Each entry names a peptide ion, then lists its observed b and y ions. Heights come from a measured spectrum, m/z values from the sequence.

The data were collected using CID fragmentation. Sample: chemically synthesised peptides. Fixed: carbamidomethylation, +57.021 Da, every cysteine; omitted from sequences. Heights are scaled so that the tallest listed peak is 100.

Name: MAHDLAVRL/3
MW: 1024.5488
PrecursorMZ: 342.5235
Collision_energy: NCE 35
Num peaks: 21
132.1019 1 y1
170.5755 1 b3 2+
194.1394 2 y3 2+
203.0849 1 b2
228.0890 7 b4 2+
284.6310 9 b5 2+
286.2000 3 y5 2+
288.2030 5 y2
320.1496 11 b6 2+
369.6838 1 b7 2+
387.2714 36 y3
412.2429 4 y7 2+
447.7343 100 b8 2+
447.7614 100 y8 2+
455.1707 10 b4
458.3085 29 y4
568.2548 3 b5
571.3926 4 y5
639.2919 2 b6
686.4196 1 y6
738.3604 1 b7

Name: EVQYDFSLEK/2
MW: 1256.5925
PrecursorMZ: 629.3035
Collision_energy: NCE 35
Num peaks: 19
229.1183 6 b2
276.1554 15 y2
312.1736 4 y5 2+
357.1768 7 b3
389.2395 12 y3
451.2187 1 y7 2+
476.2715 60 y4
515.2480 63 y8 2+
564.7822 2 y9 2+
623.3399 34 y5
635.2672 1 b5
738.3668 77 y6
782.3356 5 b6
869.3676 3 b7
901.4302 100 y7
982.4517 4 b8
1029.4888 28 y8
1111.4943 5 b9
1128.5571 1 y9

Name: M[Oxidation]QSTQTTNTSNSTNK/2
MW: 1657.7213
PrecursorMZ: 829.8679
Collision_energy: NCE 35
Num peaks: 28
261.1557 2 y2
276.1013 14 b2
362.2034 8 y3
363.1333 7 b3
449.2354 16 y4
464.1810 7 b4
563.2784 16 y5
592.2396 22 b5
598.2811 2 y11 2+
650.3104 37 y6
693.2872 6 b6
751.3581 35 y7
756.3502 2 y14 2+
794.3349 21 b7
865.4010 46 y8
908.3778 18 b8
966.4487 53 y9
1009.4255 16 b9
1067.4963 100 y10
1096.4575 8 b10
1195.5549 20 y11
1210.5005 13 b11
1296.6027 37 y12
1297.5325 34 b12
1383.6346 46 y13
1398.5802 3 b13
1511.6932 1 y14
1512.6230 8 b14

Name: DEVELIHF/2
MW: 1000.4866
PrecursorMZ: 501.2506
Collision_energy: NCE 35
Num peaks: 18
166.0863 8 y1
245.0768 80 b2
265.1603 1 y4 2+
303.1452 37 y2
329.6816 1 y5 2+
344.1452 32 b3
379.2158 8 y6 2+
416.2292 24 y3
418.7111 9 b7 2+
443.7371 2 y7 2+
473.1878 24 b4
529.3133 27 y4
586.2719 17 b5
658.3559 87 y5
699.3560 27 b6
757.4243 100 y6
836.4149 14 b7
886.4669 1 y7

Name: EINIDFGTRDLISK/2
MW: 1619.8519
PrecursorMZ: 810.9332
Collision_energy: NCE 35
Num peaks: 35
234.1448 8 y2
243.1339 1 b2
347.2289 9 y3
357.1768 11 b3
445.2587 1 y8 2+
460.3130 26 y4
470.2609 4 b4
518.7929 32 y9 2+
523.7669 1 b9 2+
575.3399 6 y5
576.3064 5 y10 2+
581.2804 4 b10 2+
585.2878 12 b5
632.8484 9 y11 2+
637.8224 4 b11 2+
689.8699 43 y12 2+
694.3644 1 b12 2+
731.4410 7 y6
732.3563 6 b6
737.8804 4 b13 2+
746.4119 17 y13 2+
789.3777 11 b7
832.4887 7 y7
889.5101 34 y8
890.4254 18 b8
1036.5786 100 y9
1046.5265 8 b9
1151.6055 57 y10
1161.5535 43 b10
1264.6896 9 y11
1274.6376 27 b11
1378.7325 10 y12
1387.7216 72 b12
1474.7537 16 b13
1491.8165 1 y13

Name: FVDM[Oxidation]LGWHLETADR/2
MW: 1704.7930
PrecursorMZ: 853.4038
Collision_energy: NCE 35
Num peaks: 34
247.1441 3 b2
290.1459 7 y2
361.1830 16 y3
362.1711 7 b3
421.2118 8 y7 2+
462.2307 24 y4
509.2065 11 b4
514.2514 8 y8 2+
558.2708 24 b9 2+
591.2733 29 y5
599.3042 24 y10 2+
622.2905 16 b5
622.7921 13 b10 2+
672.8219 55 y11 2+
673.3159 18 b11 2+
679.3120 20 b6
704.3574 43 y6
730.3354 48 y12 2+
766.3480 30 b13 2+
779.8696 30 y13 2+
841.4163 100 y7
865.3913 15 b7
1002.4502 20 b8
1027.4956 50 y8
1084.5171 77 y9
1115.5343 31 b9
1197.6011 14 y10
1244.5769 25 b10
1344.6365 11 y11
1345.6245 20 b11
1416.6616 8 b12
1459.6635 7 y12
1531.6886 36 b13
1558.7318 10 y13

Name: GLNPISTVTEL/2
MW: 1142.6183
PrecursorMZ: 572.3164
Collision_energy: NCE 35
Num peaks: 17
171.1128 1 b2
261.1445 9 y2
285.1557 8 b3
362.1922 22 y3
382.2085 2 b4
461.2606 11 y4
495.2926 49 b5
562.3083 100 y5
582.3246 22 b6
649.3403 70 y6
683.3723 4 b7
762.4244 5 y7
782.4407 22 b8
859.4771 15 y8
883.4883 16 b9
1012.5309 25 b10
1086.6041 1 y10

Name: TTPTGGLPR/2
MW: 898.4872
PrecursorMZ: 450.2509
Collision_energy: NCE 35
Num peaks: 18
175.1190 10 y1
203.1026 33 b2
221.6423 1 y4 2+
250.1530 1 y5 2+
272.1717 4 y2
300.6768 1 y6 2+
349.2032 11 y7 2+
385.2558 5 y3
399.7271 1 y8 2+
401.2031 3 b4
458.2245 1 b5
499.2987 9 y5
515.2460 1 b6
600.3464 3 y6
628.3301 2 b7
697.3992 100 y7
725.3828 1 b8
798.4468 1 y8

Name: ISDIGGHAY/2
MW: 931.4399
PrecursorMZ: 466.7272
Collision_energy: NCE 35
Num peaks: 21
182.0812 8 y1
201.1234 33 b2
224.1030 1 y4 2+
253.1183 3 y2
309.1557 1 y6 2+
316.1503 33 b3
340.6718 1 b7 2+
366.6692 2 y7 2+
376.1903 8 b8 2+
390.1772 3 y3
410.1852 2 y8 2+
429.2344 30 b4
447.1987 14 y4
486.2558 8 b5
504.2201 100 y5
543.2773 1 b6
617.3042 28 y6
680.3362 4 b7
732.3311 96 y7
751.3734 11 b8
819.3632 40 y8

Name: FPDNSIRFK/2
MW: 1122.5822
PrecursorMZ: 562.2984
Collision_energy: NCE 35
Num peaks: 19
245.1284 4 b2
282.1868 1 y4 2+
294.1812 4 y2
360.1554 10 b3
382.7243 7 y6 2+
415.7114 3 b7 2+
440.2378 25 y7 2+
450.2823 7 y3
474.1983 2 b4
488.7642 100 y8 2+
489.2456 100 b8 2+
563.3664 1 y4
650.3984 9 y5
674.3144 1 b6
764.4413 23 y6
830.4155 8 b7
879.4683 21 y7
976.5211 4 y8
977.4839 6 b8

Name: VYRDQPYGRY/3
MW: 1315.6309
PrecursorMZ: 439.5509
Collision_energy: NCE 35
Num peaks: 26
182.0812 2 y1
198.1055 1 y3 2+
210.1237 1 b3 2+
263.1390 4 b2
267.6372 12 b4 2+
279.6372 1 y4 2+
328.1635 100 y5 2+
331.6665 20 b5 2+
338.1823 1 y2
380.1928 18 b6 2+
392.1928 1 y6 2+
395.2037 42 y3
419.2401 4 b3
449.7063 1 y7 2+
461.7245 12 b7 2+
490.2352 1 b8 2+
527.7569 31 y8 2+
534.2671 6 b4
558.2671 27 y4
568.2858 3 b9 2+
609.2885 37 y9 2+
655.3198 36 y5
662.3256 39 b5
759.3784 1 b6
783.3784 1 y6
898.4053 1 y7

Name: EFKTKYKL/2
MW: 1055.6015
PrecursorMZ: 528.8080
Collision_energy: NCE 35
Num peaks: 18
260.1969 11 y2
276.1812 2 y4 2+
277.1183 3 b2
317.6816 1 b5 2+
390.7525 20 y6 2+
399.2133 3 b6 2+
405.2133 3 b3
423.2602 15 y3
463.2607 97 b7 2+
464.2867 100 y7 2+
506.2609 4 b4
551.3552 14 y4
634.3559 9 b5
652.4028 42 y5
780.4978 22 y6
797.4192 4 b6
925.5142 5 b7
927.5662 1 y7

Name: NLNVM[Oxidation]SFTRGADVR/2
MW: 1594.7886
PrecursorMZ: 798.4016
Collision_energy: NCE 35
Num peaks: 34
228.1343 1 b2
274.1874 70 y2
342.1772 1 b3
389.2143 1 y3
441.2456 1 b4
460.2514 1 y4
461.2487 1 y8 2+
504.7647 1 y9 2+
517.2729 2 y5
540.2687 1 b9 2+
568.7795 1 b10 2+
578.2824 1 y10 2+
588.2810 2 b5
604.2980 1 b11 2+
627.8166 2 y11 2+
661.8115 2 b12 2+
673.3740 1 y6
675.3130 1 b6
684.8381 2 y12 2+
711.3457 2 b13 2+
741.3801 2 y13 2+
774.4217 2 y7
822.3815 1 b7
921.4901 1 y8
923.4291 1 b8
1008.5221 1 y9
1079.5303 2 b9
1136.5518 1 b10
1155.5575 1 y10
1207.5889 1 b11
1254.6260 1 y11
1322.6157 100 b12
1421.6842 4 b13
1481.7529 1 y13